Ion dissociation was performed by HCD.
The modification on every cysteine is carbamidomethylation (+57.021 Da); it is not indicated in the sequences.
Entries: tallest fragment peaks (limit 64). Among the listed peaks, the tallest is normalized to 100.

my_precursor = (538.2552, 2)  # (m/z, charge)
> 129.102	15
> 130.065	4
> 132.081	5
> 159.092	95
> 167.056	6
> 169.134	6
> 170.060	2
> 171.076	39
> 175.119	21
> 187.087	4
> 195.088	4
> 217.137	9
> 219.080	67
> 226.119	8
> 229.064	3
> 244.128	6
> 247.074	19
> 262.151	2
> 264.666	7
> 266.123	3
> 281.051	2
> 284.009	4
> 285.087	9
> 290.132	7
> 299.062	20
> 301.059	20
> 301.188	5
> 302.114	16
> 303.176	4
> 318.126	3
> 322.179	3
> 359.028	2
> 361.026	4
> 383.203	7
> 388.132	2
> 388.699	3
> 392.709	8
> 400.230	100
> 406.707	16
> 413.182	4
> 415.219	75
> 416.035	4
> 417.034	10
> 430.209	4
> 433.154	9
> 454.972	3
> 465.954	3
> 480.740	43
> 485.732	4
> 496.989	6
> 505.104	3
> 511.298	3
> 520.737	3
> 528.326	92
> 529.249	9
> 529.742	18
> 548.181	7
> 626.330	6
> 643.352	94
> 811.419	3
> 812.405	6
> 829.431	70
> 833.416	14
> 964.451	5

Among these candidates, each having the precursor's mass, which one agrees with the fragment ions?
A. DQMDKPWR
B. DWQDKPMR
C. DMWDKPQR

C = DMWDKPQR.

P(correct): 99%
Identified fragments:
y1	175.119
y2	303.176
y3	400.230
y4	528.326
y4++	264.666
y5	643.352
y5++	322.179
y6	829.431
y6++	415.219
y7++	480.740
b2	247.074
b3	433.154
b4	548.181
y3-NH3	383.203
y4-NH3	511.298
y5-NH3	626.330
y6-H2O	811.419
y6-NH3	812.405
y6-NH3++	406.707
b2-H2O	229.064
a2	219.080
precursor-H2O++	529.249
precursor-NH3++	529.742
int PQ	226.119
int DK	244.128
int MW-CO	290.132
int WD	302.114
int MW	318.126
int WDK	430.209
immonium W	159.092